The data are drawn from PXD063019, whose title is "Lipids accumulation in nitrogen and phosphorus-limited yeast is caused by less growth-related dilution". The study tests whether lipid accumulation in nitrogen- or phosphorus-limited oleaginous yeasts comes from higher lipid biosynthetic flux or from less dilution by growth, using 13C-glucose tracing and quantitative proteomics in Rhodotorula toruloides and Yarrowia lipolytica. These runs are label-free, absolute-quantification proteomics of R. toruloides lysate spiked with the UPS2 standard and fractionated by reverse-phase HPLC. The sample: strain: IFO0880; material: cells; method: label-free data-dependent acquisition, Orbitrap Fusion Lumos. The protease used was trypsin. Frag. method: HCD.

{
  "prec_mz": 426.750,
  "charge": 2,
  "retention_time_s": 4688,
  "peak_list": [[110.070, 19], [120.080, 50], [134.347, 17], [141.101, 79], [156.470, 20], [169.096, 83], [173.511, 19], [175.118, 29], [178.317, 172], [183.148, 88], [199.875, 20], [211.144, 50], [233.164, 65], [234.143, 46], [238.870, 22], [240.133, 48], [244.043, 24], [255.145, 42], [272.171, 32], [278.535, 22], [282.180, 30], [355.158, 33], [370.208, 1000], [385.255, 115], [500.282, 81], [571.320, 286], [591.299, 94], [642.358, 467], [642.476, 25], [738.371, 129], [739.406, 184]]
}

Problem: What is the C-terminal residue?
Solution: It is arginine (R).

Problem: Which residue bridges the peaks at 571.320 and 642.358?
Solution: The match is alanine (A): gap 71.038, residue mass 71.037.

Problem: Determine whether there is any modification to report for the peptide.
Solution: Nope.

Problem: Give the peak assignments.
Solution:
175.12,y1
272.17,y2
385.26,y3
500.28,y4
571.32,y5
642.36,y6
739.41,y7
370.21,y7^2
211.14,b2
282.18,b3
255.15,y2-NH3
183.15,a2
141.10,int(PA-CO)
169.10,int(PA)
240.13,int(PAA)
355.16,int(PAAD)

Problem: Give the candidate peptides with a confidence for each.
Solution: LPAADIPR
Match probability: 99%

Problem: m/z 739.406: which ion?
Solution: The peak at m/z 739.406 belongs to y7, i.e. the last 7 residues (PAADIPR), charge 1+.

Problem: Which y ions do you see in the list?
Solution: y1, y2, y3, y4, y5, y6 and y7.

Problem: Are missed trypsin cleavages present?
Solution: Missed sites: 0.

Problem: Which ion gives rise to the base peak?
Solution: The peak at m/z 370.208 is y7^2: the last 7 residues (PAADIPR), charge 2+.